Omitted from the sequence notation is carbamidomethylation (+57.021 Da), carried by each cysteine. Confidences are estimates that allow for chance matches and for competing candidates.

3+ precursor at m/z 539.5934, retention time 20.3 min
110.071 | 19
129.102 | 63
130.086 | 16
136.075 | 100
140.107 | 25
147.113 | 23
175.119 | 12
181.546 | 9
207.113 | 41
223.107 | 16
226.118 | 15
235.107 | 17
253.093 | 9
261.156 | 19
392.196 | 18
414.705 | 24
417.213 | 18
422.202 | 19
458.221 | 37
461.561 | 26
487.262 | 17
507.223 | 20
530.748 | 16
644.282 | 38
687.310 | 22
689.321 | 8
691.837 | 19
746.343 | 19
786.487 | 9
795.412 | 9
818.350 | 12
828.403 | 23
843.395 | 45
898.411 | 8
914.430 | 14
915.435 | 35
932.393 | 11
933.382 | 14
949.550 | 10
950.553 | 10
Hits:
1) YAPDKQAPGSDSQPR - 99%
Modified residues: none
Calculated mass: 1615.7590 Da
Precursor mass error: -0.4 ppm
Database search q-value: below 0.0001
Protein: Sphingomyelin phosphodiesterase 4 (SMPD4, Q9NXE4)
Observed mass: 1615.758 Da
Residues whose order the peaks leave open: Y1-A2, P3-Q6, S10-D11, S12-P14
Assignments: 136.08: immonium Y; 175.12: y1; 207.11: a2; 226.12: internal-APG; 235.11: b2; 422.20: y8++; 461.56: y13+++; 487.26: y4; 689.32: y6; 691.84: y13++; 746.34: y7; 843.40: y8; 914.43: y9

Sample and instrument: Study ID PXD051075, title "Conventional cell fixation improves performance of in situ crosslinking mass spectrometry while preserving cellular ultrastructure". Organisms in this study: Escherichia coli and Homo sapiens. The sample: strain: A549; material: cells; treatment: no fixation; dose: 1 mM labeling reagent; time: 30 min labeling; medium: Ham's F-12K with 10% FBS. The digesting enzyme was trypsin. Fragmentation by HCD; spectra measured on Orbitrap Eclipse.